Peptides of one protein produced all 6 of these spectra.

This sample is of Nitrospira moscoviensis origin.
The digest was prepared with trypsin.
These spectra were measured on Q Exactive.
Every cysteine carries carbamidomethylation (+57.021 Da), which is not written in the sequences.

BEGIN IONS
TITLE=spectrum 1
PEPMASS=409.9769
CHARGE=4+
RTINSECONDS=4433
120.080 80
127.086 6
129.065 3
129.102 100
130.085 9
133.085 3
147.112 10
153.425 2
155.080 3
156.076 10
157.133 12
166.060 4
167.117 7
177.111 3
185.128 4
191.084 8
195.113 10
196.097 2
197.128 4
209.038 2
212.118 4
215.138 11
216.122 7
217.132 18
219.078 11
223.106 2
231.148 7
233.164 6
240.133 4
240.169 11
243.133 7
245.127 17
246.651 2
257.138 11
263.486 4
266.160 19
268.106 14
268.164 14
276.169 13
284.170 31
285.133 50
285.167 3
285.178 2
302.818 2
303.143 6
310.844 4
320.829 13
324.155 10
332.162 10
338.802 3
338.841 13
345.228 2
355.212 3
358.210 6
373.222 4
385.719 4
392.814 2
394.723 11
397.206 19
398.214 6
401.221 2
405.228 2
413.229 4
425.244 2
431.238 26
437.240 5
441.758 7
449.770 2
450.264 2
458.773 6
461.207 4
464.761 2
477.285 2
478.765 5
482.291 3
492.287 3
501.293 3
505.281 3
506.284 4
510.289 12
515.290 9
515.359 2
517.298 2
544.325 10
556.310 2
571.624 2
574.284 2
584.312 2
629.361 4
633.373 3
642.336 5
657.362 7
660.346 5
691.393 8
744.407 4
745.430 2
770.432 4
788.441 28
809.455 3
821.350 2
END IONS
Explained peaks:
129.102  y1-H2O
120.080  imm(F)
284.170  y2
788.441  y6
431.238  y3
397.206  b4-CH4SO
266.160  y2-H2O
268.164  b3-CH4SO
510.289  b5-CH4SO
394.723  y6++
219.078  b2
332.162  b3
147.112  y1
544.325  y4
130.085  y1-NH3
191.084  a2
691.393  y5
657.362  b6-CH4SO
216.122  y3++
398.214  internal IFH
458.773  y7++
358.210  internal PFI
642.336  internal PFIFH
263.486  y6+++
413.229  y3-H2O
461.207  b4
373.222  internal FKP
155.080  b2-CH4SO
505.281  internal PFIF
355.212  y8+++
450.264  y7-NH3++
574.284  b5
745.430  y12++
Sequences that fit:
1. M(ox)ALELFKPFIFHK (99%)

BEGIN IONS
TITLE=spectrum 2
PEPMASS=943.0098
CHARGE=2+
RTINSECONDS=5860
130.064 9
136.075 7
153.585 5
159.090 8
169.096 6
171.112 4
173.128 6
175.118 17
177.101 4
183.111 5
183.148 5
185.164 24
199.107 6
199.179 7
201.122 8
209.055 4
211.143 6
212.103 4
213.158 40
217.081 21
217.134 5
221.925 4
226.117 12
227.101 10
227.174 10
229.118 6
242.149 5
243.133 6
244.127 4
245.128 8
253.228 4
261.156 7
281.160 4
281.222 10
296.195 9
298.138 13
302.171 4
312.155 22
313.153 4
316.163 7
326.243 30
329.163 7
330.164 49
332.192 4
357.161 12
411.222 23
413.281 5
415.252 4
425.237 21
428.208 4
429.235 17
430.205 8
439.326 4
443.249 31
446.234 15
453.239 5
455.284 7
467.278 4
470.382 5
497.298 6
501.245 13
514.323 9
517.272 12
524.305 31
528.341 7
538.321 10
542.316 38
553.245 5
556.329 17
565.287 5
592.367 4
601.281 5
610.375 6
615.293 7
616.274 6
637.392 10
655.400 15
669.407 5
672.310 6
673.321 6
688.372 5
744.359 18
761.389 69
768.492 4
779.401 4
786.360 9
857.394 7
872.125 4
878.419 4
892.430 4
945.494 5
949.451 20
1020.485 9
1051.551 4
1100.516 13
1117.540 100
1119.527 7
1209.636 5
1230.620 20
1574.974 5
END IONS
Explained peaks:
1117.540  y11
761.389  y7
330.164  internal LSE
213.158  b2
542.316  b5
443.249  internal LLSE
524.305  b5-H2O
326.243  b3
185.164  a2
312.155  internal LSE-H2O
217.081  internal SE
949.451  y9
1230.620  y12
744.359  y7-NH3
655.400  b6
446.234  y4
1100.516  y11-NH3
501.245  internal PFANA
517.272  y5
226.117  internal PAG
227.174  internal LL
637.392  b6-H2O
1020.485  y10
514.323  a5
201.122  internal LS
245.128  internal PF
430.205  internal PFAN
316.163  internal PFA
199.179  internal LL-CO
261.156  y2
173.128  internal LS-CO
169.096  internal PA
243.133  internal EI
211.143  internal LP
183.111  internal LS-H2O
601.281  internal PAGMPF
183.148  internal LP-CO
217.134  internal PF-CO
892.430  y8
244.127  y2-NH3
332.192  y3
Sequences that fit:
1. VLLSEILPAGMPFANANK (99%)

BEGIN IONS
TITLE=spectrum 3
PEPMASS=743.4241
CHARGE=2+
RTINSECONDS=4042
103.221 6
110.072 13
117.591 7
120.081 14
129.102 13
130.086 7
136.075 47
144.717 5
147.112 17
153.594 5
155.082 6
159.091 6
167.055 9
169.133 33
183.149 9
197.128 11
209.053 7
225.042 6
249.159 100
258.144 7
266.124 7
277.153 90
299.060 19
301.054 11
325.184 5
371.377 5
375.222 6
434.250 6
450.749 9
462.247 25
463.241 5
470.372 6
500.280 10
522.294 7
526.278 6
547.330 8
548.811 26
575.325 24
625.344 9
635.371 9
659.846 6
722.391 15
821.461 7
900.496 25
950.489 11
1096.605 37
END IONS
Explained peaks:
249.159  a2
277.153  b2
136.075  imm(Y)
1096.605  y10
169.133  internal PV-CO
548.811  y10++
900.496  y8
462.247  internal PVGAH
575.325  internal PVGAHI
147.112  y1
120.081  imm(F)
129.102  y1-H2O
110.072  imm(H)
197.128  internal PV
500.280  y9++
450.749  y8++
635.371  y5
130.086  y1-NH3
258.144  y2-H2O
266.124  internal GAH
522.294  y4
375.222  y3
325.184  internal PVGA
Sequences that fit:
1. YLLPVGAHIFVEK (99%)

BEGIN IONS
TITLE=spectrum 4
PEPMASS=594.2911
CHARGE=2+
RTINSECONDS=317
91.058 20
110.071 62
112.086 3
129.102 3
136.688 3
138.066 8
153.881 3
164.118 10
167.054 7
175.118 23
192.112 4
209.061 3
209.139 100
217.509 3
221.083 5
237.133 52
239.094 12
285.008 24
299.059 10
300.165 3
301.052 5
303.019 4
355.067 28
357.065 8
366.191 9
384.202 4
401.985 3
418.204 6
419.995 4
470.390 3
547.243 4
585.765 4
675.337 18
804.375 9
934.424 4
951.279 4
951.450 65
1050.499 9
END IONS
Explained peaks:
209.139  a2
951.450  y7
110.071  imm(H)
237.133  b2
175.118  y1
675.337  y5
366.191  b3-H2O
804.375  y6
418.204  y3
384.202  b3
547.243  y4
934.424  y7-NH3
112.086  imm(R-NH3)
Sequences that fit:
1. HVFEKENER (99%)

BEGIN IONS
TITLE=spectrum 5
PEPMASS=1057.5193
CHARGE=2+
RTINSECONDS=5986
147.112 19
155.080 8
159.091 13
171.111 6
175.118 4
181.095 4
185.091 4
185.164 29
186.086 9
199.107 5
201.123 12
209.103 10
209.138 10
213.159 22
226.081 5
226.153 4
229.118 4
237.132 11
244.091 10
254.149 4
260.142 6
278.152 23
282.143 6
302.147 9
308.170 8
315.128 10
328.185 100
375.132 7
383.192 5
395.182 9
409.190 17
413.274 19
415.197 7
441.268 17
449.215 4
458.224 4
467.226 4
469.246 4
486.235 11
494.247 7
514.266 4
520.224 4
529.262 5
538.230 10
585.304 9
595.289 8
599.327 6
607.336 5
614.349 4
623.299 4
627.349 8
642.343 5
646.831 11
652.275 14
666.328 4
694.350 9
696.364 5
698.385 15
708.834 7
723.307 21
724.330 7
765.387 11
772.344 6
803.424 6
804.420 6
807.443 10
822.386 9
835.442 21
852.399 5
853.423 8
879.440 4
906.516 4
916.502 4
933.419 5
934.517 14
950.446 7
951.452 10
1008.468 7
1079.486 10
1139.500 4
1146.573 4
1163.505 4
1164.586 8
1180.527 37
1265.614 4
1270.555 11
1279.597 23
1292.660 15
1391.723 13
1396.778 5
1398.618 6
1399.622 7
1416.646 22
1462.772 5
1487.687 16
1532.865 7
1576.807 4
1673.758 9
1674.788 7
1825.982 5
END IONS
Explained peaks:
328.185  b3
1180.527  y10
185.164  a2
1279.597  y11
278.152  y2
213.159  b2
1416.646  y12
723.307  y6
835.442  b7
413.274  a4
147.112  y1
441.268  b4
409.190  y3
1487.687  y13
1292.660  b11
698.385  b6
652.275  y5
934.517  b8
1391.723  b12
159.091  imm(W)
201.123  internal VT
646.831  b11++
486.235  internal DIWA
237.132  internal HV
538.230  y4
244.091  internal NE
1079.486  y9
807.443  a7
315.128  internal ANE
209.103  internal AH
209.138  internal HV-CO
951.452  y16++
1673.758  y14
822.386  y7
395.182  internal WAH
186.086  internal AN
627.349  b5
308.170  internal AHV
853.423  b15++
1164.586  b10
1399.622  y12-NH3
415.197  internal DIW
375.132  internal NEM
708.834  y12++
494.247  internal WAHV
950.446  y8
171.111  internal VA
260.142  y2-H2O
1398.618  y12-H2O
933.419  y8-NH3
1462.772  b13
226.081  internal NE-H2O
696.364  b12++
467.226  internal HVTE
229.118  internal ID
1576.807  b14
520.224  y4-H2O
1146.573  b10-H2O
458.224  internal VTEQ
916.502  b8-H2O
906.516  a8
1163.505  y10-NH3
Sequences that fit:
1. VIDIWAHVTEQVANEMMK (99%)

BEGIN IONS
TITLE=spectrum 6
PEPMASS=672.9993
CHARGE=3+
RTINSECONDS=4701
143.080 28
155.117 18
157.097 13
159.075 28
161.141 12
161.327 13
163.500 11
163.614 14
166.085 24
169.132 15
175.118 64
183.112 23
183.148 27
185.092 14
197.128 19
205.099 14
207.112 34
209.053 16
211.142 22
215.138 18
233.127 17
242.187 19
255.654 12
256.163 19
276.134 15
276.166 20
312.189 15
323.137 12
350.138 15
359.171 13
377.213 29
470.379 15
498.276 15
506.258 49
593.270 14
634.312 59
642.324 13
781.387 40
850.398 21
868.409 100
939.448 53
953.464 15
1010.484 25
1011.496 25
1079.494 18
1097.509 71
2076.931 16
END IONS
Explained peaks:
868.409  y7
1097.509  y10
175.118  y1
634.312  y5
939.448  y8
506.258  y4
781.387  y6
377.213  y3
143.080  b2
159.075  internal SA
1011.496  y9 M+1
1010.484  y9
850.398  y7-H2O
276.166  y2
197.128  internal LT-H2O
256.163  b3
1079.494  y10-H2O
215.138  internal LT
276.134  internal FQ
Sequences that fit:
1. AALTTDSFISAASFQETTR (99%)

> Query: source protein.
DNA-directed RNA polymerase subunit beta' (rpoC, A0A0K2G9J9).

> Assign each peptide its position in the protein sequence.
MALELFKPFIFHK (373-385), VLLSEILPAGMPFANANK (565-582), VIDIWAHVTEQVANEMMK (670-687), YLLPVGAHIFVEK (1089-1101), HVFEKENER (1272-1280), AALTTDSFISAASFQETTR (1301-1319).

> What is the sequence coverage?
The sequence coverage is 90 of 1395 residues, equal to 6%.